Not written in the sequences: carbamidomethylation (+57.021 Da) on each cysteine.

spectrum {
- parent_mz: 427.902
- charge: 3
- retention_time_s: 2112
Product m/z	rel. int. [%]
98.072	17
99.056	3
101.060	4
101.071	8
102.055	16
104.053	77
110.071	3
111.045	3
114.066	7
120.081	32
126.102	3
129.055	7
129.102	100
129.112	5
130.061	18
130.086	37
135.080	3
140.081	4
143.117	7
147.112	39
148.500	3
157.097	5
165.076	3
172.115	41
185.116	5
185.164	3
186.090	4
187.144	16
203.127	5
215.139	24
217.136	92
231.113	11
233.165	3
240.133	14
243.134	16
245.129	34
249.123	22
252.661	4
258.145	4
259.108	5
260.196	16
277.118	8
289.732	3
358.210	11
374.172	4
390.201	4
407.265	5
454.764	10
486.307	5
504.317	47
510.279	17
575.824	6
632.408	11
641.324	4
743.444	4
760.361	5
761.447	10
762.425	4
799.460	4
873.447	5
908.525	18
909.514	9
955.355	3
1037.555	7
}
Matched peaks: y_1 = 147.11, y_2 = 260.20, y_3 = 407.27, y_4 = 504.32, y_4++ = 252.66, y_5 = 632.41, y_6 = 761.45, y_7 = 908.53, y_7++ = 454.76, y_8 = 1037.56, y_9++ = 575.82, b_2 = 245.13, b_3 = 374.17, y_1-H2O = 129.10, y_1-NH3 = 130.09, y_4-H2O = 486.31, y_6-H2O = 743.44, y_8-H2O++ = 510.28, b_6-H2O = 760.36, a_2 = 217.14, int. IE-CO = 215.14, int. EK-H2O = 240.13, int. IE = 243.13, int. EF-CO = 249.12, int. EK = 258.15, int. EF-H2O = 259.11, int. EF = 277.12, int. PFI = 358.21, int. IEF = 390.20, immonium E = 102.06, immonium M = 104.05, immonium F = 120.08
Sequence: MIEFEKPFIK
Confidence in the match: 0.99
Theoretical neutral mass: 1280.6839 Da | Matched intensity: 76% | Backbone bonds with an ion: 9 of 9 | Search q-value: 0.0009 | Protein's organism: Pseudoramibacter alactolyticus | Precursor neutral mass: 1280.684 Da

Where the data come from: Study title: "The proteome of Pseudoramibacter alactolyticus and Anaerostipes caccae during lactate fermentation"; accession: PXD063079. Species in the dataset: Anaerostipes caccae and Pseudoramibacter alactolyticus. Experimental condition: material: cells; time: mid-exponential phase. Protease used: trypsin. Instrument: Q Exactive; fragmentation: HCD.